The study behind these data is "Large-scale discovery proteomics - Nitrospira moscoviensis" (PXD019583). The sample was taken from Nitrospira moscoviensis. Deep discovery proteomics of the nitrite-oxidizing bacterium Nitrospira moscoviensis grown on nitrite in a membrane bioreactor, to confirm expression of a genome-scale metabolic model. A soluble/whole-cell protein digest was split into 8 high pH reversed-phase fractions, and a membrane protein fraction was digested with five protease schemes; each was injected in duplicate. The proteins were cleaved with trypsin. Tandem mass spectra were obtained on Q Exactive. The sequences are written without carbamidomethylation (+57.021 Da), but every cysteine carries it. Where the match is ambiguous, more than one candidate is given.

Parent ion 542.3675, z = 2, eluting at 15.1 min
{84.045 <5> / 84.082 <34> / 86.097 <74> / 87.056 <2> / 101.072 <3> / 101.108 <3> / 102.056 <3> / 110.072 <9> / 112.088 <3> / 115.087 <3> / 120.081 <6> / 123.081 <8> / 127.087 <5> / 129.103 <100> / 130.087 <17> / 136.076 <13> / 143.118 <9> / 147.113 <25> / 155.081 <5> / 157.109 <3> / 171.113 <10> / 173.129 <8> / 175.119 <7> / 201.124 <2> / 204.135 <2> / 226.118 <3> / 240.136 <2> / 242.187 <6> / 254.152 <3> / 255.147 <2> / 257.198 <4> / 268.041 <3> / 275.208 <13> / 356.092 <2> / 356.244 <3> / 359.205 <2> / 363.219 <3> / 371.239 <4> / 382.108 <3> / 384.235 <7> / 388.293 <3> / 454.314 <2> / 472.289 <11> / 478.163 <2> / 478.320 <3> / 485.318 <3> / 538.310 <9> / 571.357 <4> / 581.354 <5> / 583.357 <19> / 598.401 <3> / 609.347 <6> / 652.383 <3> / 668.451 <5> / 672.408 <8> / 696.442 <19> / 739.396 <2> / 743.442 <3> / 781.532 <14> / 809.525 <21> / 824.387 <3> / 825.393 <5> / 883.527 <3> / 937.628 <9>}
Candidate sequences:
- RAILEILKK: 99%
Modifications: none; Chemical formula: C50H94N14O12; Calculated monoisotopic mass: 1082.7176 Da; Mass error: +2.7 ppm; Bonds covered: 5 of 8; Protein match: Small ribosomal subunit protein uS8 (rpsH, A0A0K2G9M0); Location: 33-41; Species: Nitrospira moscoviensis; Measured neutral mass: 1082.720 Da; Order taken from the database: R1-L4
Ions assigned: 147.113 = y1; 275.208 = y2; 388.293 = y3; 454.314 = b4; 583.357 = b5; 696.442 = b6; 809.525 = b7; 937.628 = b8; 129.103 = y1-H2O; 130.087 = y1-NH3; 257.198 = y2-H2O; 668.451 = a6; 781.532 = a7; 84.045 = Imm-E-H2O; 84.082 = Imm-K-NH3; 86.097 = Imm-L/I; 101.108 = Imm-K; 102.056 = Imm-E; 112.088 = Imm-R-NH3